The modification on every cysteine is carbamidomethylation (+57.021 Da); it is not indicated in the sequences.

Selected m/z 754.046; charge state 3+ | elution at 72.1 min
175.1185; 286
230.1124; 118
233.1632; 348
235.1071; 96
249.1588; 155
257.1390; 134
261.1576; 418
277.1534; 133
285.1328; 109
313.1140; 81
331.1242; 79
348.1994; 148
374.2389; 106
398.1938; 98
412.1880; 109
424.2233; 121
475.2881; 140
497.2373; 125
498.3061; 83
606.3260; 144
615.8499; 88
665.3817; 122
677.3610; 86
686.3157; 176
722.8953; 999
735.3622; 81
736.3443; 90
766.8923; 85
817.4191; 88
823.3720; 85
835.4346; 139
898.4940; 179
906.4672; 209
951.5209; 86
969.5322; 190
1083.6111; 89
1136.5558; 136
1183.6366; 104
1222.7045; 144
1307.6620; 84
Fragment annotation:
  374.2389 y4
  475.2881 y5 +T
  606.3260 y6 +M
  677.3610 y7 +A
  835.4346 y9 +GT
  906.4672 y10 +A
  1136.5558 y12 +TE
  331.1242 b3 +QSD
  817.4191 y9-H2O
  313.1140 b3-H2O
  686.3157 b6-H2O
  823.3720 b7-H2O
  412.1880 b7-H2O++
  497.2373 b9-H2O++
  230.1124 internal AGT
  348.1994 internal PLH
Potential peptides:
#1 QSDYPLHIGITEAGTAMTGAVK	0.90
Formula: C98H158N26O33S
Calculated mass: 2259.1205 Da
Explained intensity: 31%
Backbone bonds with an ion: 8 of 21
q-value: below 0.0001
Protein: 4-hydroxy-3-methylbut-2-en-1-yl diphosphate synthase (flavodoxin) (ispG, A0A0K2G879)
Residues: 193-214
Protein's organism: Nitrospira moscoviensis
Observed mass: 2259.116 Da

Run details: organism=Nitrospira moscoviensis. Conditions of this sample: run type: fraction series; strain: M-1; genome: NZ_CP011801.1; material: cells; medium: NOB mineral salts medium with nitrite; setting: membrane bioreactor, steady state; extract: soluble protein fraction, high pH reversed-phase fractionated; fraction: high pH fraction 8. The proteins had been digested by trypsin. Data acquired on Q Exactive.